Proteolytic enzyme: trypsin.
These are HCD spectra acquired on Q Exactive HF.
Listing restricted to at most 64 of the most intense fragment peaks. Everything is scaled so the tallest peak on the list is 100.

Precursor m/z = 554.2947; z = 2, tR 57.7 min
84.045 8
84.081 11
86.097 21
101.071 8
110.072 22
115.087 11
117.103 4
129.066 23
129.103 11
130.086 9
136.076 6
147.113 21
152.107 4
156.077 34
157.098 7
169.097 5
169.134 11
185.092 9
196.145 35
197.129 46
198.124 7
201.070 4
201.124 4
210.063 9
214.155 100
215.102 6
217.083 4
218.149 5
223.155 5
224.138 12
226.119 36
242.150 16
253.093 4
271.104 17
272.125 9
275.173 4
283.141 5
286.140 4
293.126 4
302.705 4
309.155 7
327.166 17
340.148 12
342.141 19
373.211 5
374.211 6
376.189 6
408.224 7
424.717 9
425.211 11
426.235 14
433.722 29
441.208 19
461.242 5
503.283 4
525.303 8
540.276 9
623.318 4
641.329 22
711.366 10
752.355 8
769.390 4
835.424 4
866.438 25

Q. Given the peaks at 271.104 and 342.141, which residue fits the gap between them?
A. The gap is 71.037, which matches alanine (A), residue mass 71.037.

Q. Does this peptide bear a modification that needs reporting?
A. Modifications to report: none.

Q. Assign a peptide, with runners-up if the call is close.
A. QIPQTVVADH 0.99

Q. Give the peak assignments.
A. 156.077 = y1 | 271.104 = y2 | 342.141 = y3 | 441.208 = y4 | 540.276 = y5 | 641.329 = y6 | 769.390 = y7 | 866.438 = y8 | 433.722 = y8^2+ | 242.150 = b2 | 253.093 = y2-H2O | 623.318 = y6-H2O | 752.355 = y7-NH3 | 376.189 = y7-H2O^2+ | 424.717 = y8-H2O^2+ | 425.211 = y8-NH3^2+ | 224.138 = b2-H2O | 101.071 = a1 | 214.155 = a2 | 198.124 = int. PQ-CO | 201.124 = int. TV | 226.119 = int. PQ | 286.140 = int. VAD | 309.155 = int. PQT-H2O | 327.166 = int. PQT | 426.235 = int. PQTV | 525.303 = int. PQTVV | 84.045 = Imm-Q-NH3 | 86.097 = Imm-L/I | 110.072 = Imm-H

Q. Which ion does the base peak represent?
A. m/z 214.155 represents a2, namely the first 2 residues (QI), charge 1+, minus CO.

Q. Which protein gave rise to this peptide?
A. Neuropeptide-like peptide 36 (nlp-36, Q03561, Caenorhabditis elegans), residues 73 to 82.

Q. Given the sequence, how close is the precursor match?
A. m/z calculated: 554.2933. Resulting error: +2.5 ppm.